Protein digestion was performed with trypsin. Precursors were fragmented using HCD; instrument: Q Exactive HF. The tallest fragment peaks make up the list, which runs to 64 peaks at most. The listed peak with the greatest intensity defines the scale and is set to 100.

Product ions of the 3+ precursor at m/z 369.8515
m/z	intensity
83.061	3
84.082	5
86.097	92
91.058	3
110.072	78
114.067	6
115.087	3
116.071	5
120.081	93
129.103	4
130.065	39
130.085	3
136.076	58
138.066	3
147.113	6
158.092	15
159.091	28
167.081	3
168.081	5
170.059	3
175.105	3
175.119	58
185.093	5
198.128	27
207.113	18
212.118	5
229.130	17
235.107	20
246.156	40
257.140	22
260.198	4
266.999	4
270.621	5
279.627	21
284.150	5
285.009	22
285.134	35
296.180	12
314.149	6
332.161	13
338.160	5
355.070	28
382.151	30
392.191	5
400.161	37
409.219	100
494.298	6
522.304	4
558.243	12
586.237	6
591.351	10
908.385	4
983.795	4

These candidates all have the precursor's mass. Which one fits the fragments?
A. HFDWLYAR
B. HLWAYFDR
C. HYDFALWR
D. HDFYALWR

Candidate A. b and y ions that find a matching peak: 7 for A, 1 for B, 1 for C and 2 for D.

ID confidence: high, 99%
Matched peaks: {"y3+": 409.219, "immonium F": 120.081, "immonium L/I": 86.097, "immonium H": 110.072, "immonium Y": 136.076, "y1+": 175.119, "y2+": 246.156, "b3+": 400.161, "b2+": 285.134, "b3-H2O+": 382.151, "immonium W": 159.091, "a2+": 257.140, "internal YA": 235.107, "internal YA-CO": 207.113, "y2-NH3+": 229.130, "y1-NH3+": 158.092, "a4+": 558.243, "b4+": 586.237, "y3-NH3+": 392.191, "y4+": 522.304}